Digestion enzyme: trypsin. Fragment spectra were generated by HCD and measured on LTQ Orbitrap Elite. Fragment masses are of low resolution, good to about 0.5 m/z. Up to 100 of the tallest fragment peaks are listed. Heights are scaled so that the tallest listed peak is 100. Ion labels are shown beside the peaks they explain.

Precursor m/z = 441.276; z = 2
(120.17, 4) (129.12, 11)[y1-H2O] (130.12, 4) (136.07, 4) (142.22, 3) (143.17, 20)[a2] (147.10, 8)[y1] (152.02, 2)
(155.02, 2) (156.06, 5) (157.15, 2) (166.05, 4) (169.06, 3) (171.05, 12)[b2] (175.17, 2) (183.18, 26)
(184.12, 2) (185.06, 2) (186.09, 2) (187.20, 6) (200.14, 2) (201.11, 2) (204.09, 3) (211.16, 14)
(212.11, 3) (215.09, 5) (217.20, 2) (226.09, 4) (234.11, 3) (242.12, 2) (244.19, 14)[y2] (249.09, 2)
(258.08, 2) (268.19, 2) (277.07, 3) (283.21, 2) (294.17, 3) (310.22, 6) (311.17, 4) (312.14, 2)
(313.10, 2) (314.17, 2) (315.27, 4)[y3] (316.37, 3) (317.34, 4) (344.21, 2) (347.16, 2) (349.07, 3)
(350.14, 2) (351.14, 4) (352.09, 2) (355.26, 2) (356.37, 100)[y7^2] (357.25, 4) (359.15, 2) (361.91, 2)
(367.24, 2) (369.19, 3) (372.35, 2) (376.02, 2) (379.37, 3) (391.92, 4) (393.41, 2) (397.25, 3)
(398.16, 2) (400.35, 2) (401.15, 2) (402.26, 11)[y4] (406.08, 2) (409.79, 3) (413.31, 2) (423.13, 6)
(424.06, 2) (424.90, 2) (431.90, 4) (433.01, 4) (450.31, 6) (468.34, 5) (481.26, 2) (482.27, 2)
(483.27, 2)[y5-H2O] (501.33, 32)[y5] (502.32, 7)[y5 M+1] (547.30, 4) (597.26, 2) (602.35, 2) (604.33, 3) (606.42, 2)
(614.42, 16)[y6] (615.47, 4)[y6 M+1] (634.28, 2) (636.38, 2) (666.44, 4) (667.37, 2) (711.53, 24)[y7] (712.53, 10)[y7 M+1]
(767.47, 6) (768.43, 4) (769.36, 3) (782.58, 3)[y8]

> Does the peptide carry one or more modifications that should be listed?
Modifications to report: none.

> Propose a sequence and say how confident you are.
VAPIVSAPK [99%]

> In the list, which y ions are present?
y1, y2, y3, y4, y5, y6, y7 and y8.